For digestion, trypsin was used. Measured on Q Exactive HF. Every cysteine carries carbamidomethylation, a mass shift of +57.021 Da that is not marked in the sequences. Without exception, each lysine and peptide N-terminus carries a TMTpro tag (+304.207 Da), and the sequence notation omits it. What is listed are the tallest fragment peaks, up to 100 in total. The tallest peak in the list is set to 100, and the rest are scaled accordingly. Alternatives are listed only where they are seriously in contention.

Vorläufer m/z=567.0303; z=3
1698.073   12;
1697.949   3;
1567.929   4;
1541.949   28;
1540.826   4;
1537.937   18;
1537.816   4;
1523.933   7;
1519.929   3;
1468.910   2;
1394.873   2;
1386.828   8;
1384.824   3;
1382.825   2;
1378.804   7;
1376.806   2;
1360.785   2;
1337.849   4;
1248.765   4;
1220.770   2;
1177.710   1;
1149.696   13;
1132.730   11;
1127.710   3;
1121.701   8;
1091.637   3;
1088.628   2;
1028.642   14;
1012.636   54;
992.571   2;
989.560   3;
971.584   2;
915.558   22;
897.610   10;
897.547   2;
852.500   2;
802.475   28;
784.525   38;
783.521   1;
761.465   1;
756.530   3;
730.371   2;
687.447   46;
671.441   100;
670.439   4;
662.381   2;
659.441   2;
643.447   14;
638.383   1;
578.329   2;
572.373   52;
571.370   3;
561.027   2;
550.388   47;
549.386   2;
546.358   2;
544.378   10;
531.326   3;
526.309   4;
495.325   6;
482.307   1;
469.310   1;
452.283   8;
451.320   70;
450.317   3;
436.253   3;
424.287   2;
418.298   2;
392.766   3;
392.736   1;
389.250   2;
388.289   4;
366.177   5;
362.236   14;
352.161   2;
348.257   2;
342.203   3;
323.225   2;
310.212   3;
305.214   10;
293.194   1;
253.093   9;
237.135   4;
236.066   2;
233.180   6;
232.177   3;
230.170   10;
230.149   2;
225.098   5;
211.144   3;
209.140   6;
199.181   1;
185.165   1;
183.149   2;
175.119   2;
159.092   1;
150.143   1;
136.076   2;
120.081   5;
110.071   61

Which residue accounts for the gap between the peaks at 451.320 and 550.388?
They sit 99.068 apart, and that matches valine (V) (residue mass 99.068).

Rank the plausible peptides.
GPLVILDHVK (confident, 99%)

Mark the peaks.
  451.320 y1
  550.388 y2
  687.447 y3
  802.475 y4
  915.558 y5
  1028.642 y6
  1127.710 y7
  1337.849 y9
  362.236 b1
  572.373 b3
  671.441 b4
  784.525 b5
  897.610 b6
  1012.636 b7
  1149.696 b8
  1248.765 b9
  392.736 y4-H2O++
  897.547 y5-H2O
  544.378 a3
  643.447 a4
  756.530 a5
  1121.701 a8
  1220.770 a9
  561.027 precursor-H2O+++
  183.149 internal PL-CO
  209.140 internal HV-CO
  211.144 internal PL
  225.098 internal DH-CO
  237.135 internal HV
  253.093 internal DH
  310.212 internal PLV
  342.203 internal ILD
  352.161 internal DHV
  366.177 internal LDH
  110.071 immonium H
  305.214 whole tag

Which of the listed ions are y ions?
y1, y2, y3, y4, y5, y6, y7 and y9.

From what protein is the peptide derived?
V-type proton ATPase subunit B, brain isoform (Atp6v1b2, P62815), residues 55 to 64.

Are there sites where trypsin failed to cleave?
No.